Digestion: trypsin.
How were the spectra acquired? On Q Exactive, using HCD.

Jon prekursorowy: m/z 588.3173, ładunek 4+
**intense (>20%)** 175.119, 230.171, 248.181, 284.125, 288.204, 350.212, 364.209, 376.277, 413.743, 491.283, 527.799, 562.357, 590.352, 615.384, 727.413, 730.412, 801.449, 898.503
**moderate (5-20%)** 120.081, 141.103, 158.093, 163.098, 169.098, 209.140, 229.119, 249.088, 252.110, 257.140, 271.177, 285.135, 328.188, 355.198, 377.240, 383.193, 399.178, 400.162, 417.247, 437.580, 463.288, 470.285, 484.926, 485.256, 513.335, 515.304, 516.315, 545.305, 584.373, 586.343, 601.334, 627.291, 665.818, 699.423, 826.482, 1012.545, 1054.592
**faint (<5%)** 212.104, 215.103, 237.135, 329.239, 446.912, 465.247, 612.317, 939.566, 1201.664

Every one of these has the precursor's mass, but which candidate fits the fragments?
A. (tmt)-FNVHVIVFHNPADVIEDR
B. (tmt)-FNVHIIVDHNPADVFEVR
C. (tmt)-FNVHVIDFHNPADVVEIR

C ((tmt)-FNVHVIDFHNPADVVEIR). Matched b and y ions per candidate: 10 for A, 6 for B and 25 for C.

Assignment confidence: 0.99
Annotation: 175.119 -> y1 | 288.204 -> y2 | 417.247 -> y3 | 516.315 -> y4 | 615.384 -> y5 | 730.412 -> y6 | 801.449 -> y7 | 898.503 -> y8 | 1012.545 -> y9 | 377.240 -> b1 | 491.283 -> b2 | 590.352 -> b3 | 727.413 -> b4 | 364.209 -> b4^2 | 826.482 -> b5 | 413.743 -> b5^2 | 939.566 -> b6 | 470.285 -> b6^2 | 1054.592 -> b7 | 527.799 -> b7^2 | 1201.664 -> b8 | 601.334 -> b8^2 | 446.912 -> b9^3 | 484.926 -> b10^3 | 612.317 -> b14^3 | 158.093 -> y1-NH3 | 271.177 -> y2-NH3 | 463.288 -> a2 | 562.357 -> a3 | 141.103 -> int(PA-CO) | 169.098 -> int(PA) | 209.140 -> int(VH-CO) | 212.104 -> int(NP) | 215.103 -> int(DV) | 229.119 -> int(ID) | 237.135 -> int(VH) | 252.110 -> int(HN) | 257.140 -> int(FH-CO) | 284.125 -> int(PAD) | 285.135 -> int(FH) | 328.188 -> int(VID) | 383.193 -> int(PADV) | 399.178 -> int(FHN) | 400.162 -> int(DFH) | 465.247 -> int(HVID) | 120.081 -> Imm-F | 230.171 -> tag ion | 485.256 -> b10^3 13C